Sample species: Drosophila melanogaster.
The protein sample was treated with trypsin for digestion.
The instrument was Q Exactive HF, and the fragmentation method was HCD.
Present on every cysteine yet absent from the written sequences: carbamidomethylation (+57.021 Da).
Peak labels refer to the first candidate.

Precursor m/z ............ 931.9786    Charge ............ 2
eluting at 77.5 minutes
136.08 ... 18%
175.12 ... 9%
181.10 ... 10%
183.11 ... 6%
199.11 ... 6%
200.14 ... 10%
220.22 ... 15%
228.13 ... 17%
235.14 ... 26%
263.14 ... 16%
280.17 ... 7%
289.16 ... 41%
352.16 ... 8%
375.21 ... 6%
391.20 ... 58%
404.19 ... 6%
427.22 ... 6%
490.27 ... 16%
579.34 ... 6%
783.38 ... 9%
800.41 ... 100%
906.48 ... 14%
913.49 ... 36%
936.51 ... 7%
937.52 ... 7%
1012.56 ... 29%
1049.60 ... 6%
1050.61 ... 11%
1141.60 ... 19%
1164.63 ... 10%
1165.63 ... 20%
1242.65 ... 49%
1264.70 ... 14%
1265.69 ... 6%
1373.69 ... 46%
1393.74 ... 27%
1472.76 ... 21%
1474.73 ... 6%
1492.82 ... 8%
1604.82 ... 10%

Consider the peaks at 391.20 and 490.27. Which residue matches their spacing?
For a gap of 99.07, the match is valine (V), with residue mass 99.07.

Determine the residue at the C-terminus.
It is arginine (R).

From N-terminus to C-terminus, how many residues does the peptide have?
A total of 15 residues.

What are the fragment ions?
175.12,y1+ +R
289.16,y2+ +N
404.19,y3+ +D
800.41,y6+ +PWL
913.49,y7+ +L
1012.56,y8+ +V
1141.60,y9+ +E
1242.65,y10+ +T
1373.69,y11+ +M
1472.76,y12+ +V
263.14,b2+ +YV
391.20,b3+ +Q
490.27,b4+ +V
783.38,y6-NH3+
235.14,a2+
200.14,int. VQ-CO
228.13,int. VQ
136.08,imm(Y)

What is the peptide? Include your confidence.
YVQVMTEVLPWLDNR (firm, 99%)